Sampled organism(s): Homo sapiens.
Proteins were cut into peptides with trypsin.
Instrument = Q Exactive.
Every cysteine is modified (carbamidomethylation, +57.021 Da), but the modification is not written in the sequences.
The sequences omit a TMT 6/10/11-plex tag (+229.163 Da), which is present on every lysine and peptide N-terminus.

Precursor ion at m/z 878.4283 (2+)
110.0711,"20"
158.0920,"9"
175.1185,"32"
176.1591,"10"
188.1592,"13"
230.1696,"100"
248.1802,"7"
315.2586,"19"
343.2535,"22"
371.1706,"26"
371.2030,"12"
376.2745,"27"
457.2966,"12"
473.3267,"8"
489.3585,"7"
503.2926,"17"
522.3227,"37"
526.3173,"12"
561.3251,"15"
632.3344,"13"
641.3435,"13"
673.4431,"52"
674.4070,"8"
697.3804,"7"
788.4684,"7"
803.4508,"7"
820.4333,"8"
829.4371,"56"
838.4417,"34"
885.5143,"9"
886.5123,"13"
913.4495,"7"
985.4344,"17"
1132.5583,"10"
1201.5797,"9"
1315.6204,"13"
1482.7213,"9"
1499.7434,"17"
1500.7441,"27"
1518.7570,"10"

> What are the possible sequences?
#1 LNS(+79.97)GGGLSEELGSAR [99%]

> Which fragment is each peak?
230.17 → tag ion
829.44 → prec-H3PO4^2
175.12 → y1
343.25 → b1
315.26 → a1
503.29 → y5
1315.62 → y14-H3PO4
632.33 → y6
457.30 → b2
526.32 → b3-H3PO4
1132.56 → y12
158.09 → y1-NH3
1201.58 → y13-H3PO4
697.38 → b6-H3PO4

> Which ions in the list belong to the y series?
y1, y5, y6 and y12.

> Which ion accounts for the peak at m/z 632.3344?
m/z 632.3344 is identified as y6, representing the last 6 residues (ELGSAR), charge 1+.